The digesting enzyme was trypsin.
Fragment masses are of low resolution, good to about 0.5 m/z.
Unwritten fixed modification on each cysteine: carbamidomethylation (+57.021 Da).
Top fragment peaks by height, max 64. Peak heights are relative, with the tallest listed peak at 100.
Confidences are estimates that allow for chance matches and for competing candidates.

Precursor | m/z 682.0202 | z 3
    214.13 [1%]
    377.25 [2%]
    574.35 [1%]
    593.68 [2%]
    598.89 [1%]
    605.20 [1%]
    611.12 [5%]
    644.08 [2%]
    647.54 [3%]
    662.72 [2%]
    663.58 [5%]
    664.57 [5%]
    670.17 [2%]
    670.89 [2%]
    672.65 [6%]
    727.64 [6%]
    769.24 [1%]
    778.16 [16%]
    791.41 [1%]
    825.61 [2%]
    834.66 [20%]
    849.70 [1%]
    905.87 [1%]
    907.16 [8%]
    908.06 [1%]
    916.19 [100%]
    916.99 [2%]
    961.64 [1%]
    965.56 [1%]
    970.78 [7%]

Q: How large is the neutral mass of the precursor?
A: The m/z less the proton mass (1.00728), all multiplied by 3, is 2043.039 Da.

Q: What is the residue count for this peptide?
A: Number of residues: 17.

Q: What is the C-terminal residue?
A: Lysine, symbol K.

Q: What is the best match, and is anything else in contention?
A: NVYLTEQERQEAVHLSK - 99%

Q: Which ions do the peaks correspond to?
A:
b3	377.25
y15+++	611.12
y16+++	644.08
y11++	662.72
y12++	727.64
y13++	778.16
y14++	834.66
y15-H2O++	907.16
y15++	916.19